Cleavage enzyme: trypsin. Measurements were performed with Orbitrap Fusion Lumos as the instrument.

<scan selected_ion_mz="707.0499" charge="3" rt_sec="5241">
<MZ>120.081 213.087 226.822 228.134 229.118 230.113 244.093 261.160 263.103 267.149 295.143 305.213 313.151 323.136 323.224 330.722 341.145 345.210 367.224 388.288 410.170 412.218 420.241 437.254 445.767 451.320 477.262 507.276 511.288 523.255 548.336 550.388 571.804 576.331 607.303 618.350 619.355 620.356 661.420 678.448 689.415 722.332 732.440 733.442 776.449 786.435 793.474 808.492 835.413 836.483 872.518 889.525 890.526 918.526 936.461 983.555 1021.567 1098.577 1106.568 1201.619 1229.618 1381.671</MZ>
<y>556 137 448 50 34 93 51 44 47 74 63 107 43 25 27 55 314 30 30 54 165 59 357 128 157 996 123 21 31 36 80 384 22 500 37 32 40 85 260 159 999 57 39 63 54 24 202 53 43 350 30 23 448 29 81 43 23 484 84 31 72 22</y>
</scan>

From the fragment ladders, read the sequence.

Precursor record: m/z 707.0499 | charge 3+ | neutral mass 2118.128 Da.

With water plus a proton (19.018) as the starting point, the y ladder from the C-terminus reads:
y1 451.320: +432.302 = K(+304.21)
y2 550.388: +99.068 = V
y3 678.448: +128.060 = Q
y4 793.474: +115.026 = D
y5 890.526: +97.052 = P
y6 1021.567: +131.041 = M
End of the y ladder to MH+: 1097.57 = residues left unassigned

Starting from a proton (1.007), the b series reads from the N-terminus:
b1 420.241: +419.234 = tentatively D, after taking off the terminal +304.21
b2 477.262: +57.021 = G
b3 576.331: +99.069 = V
b4 689.415: +113.084 = L/I
b5 836.483: +147.068 = F
b6 983.555: +147.072 = F
b7 1098.577: +115.022 = D
b8 1229.618: +131.041 = M

These singly charged ions give only part of the sequence: {419.234}GVLFFDMPDQVK[TMTpro]. Read L as L or I.

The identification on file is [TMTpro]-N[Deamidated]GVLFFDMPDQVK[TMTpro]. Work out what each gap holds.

- [TMTpro]-N[Deamidated]: calculated 419.234, observed 419.234
The whole peptide comes to 2118.132 Da, against 2118.128 measured.

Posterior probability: 99%
Peak labels:
ion	m/z
imm F	120.081
internal PD	213.087
internal QV	228.134
internal DQ	244.093
internal LF	261.160
internal FD	263.103
internal FF-CO	267.149
internal FF	295.143
cleaved tag	305.213
internal PDQ	341.145
internal FFD	410.170
b1	420.241
y5-NH3++	437.254
y5++	445.767
y1	451.320
b2	477.262
y6++	511.288
internal LFFD	523.255
a3	548.336
y2	550.388
b3	576.331
y3-NH3	661.420
y3	678.448
b4	689.415
y4-NH3	776.449
y4	793.474
a5	808.492
b5	836.483
y5-H2O	872.518
y5	890.526
b6	983.555
y6	1021.567
b7	1098.577
a8	1201.619
b8	1229.618